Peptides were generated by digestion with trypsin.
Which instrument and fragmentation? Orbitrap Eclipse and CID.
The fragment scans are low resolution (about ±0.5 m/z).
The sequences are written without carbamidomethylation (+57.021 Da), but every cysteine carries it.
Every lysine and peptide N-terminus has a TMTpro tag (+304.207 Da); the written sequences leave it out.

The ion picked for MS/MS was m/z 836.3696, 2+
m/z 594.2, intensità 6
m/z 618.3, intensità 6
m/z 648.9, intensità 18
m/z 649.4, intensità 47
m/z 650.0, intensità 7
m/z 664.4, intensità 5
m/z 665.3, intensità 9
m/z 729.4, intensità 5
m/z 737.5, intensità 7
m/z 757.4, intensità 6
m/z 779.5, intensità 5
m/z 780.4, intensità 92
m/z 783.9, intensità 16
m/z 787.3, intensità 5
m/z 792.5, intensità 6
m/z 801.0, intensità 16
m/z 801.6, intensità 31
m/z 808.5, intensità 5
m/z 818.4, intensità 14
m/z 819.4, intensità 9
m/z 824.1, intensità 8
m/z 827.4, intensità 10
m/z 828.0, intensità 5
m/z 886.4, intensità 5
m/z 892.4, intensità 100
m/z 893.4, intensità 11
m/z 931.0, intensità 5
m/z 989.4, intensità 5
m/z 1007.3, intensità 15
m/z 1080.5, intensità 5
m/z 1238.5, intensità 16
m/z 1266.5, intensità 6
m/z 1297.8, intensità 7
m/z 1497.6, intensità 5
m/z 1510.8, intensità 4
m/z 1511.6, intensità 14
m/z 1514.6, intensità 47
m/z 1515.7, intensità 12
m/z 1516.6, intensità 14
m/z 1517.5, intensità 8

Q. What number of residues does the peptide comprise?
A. Length: 11 residues.

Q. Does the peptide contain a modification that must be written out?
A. No modification to report.

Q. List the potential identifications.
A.
1) ECADGWGWCAR (high, 99%)

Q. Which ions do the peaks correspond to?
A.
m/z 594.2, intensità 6 [b2]
m/z 618.3, intensità 6 [n/a]
m/z 648.9, intensità 18 [n/a]
m/z 649.4, intensità 47 [y5]
m/z 650.0, intensità 7 [n/a]
m/z 664.4, intensità 5 [n/a]
m/z 665.3, intensità 9 [b3]
m/z 729.4, intensità 5 [n/a]
m/z 737.5, intensità 7 [n/a]
m/z 757.4, intensità 6 [n/a]
m/z 779.5, intensità 5 [n/a]
m/z 780.4, intensità 92 [b4]
m/z 783.9, intensità 16 [n/a]
m/z 787.3, intensità 5 [n/a]
m/z 792.5, intensità 6 [n/a]
m/z 801.0, intensità 16 [n/a]
m/z 801.6, intensità 31 [n/a]
m/z 808.5, intensità 5 [n/a]
m/z 818.4, intensità 14 [y6-NH3]
m/z 819.4, intensità 9 [n/a]
m/z 824.1, intensità 8 [n/a]
m/z 827.4, intensità 10 [precursor-H2O^2+]
m/z 828.0, intensità 5 [n/a]
m/z 886.4, intensità 5 [n/a]
m/z 892.4, intensità 100 [y7]
m/z 893.4, intensità 11 [y7 isotope]
m/z 931.0, intensità 5 [n/a]
m/z 989.4, intensità 5 [y8-H2O]
m/z 1007.3, intensità 15 [y8]
m/z 1080.5, intensità 5 [b7]
m/z 1238.5, intensità 16 [y10]
m/z 1266.5, intensità 6 [b8]
m/z 1297.8, intensità 7 [n/a]
m/z 1497.6, intensità 5 [b10]
m/z 1510.8, intensità 4 [n/a]
m/z 1511.6, intensità 14 [n/a]
m/z 1514.6, intensità 47 [n/a]
m/z 1515.7, intensità 12 [n/a]
m/z 1516.6, intensità 14 [n/a]
m/z 1517.5, intensità 8 [n/a]

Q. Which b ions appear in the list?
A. b2, b3, b4, b7, b8 and b10.

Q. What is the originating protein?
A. Serine phosphatase RsbU, regulator of sigma subunit (KY5_4230, A0A291QCE5), residues 106 to 116.

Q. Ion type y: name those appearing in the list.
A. y5, y7, y8 and y10.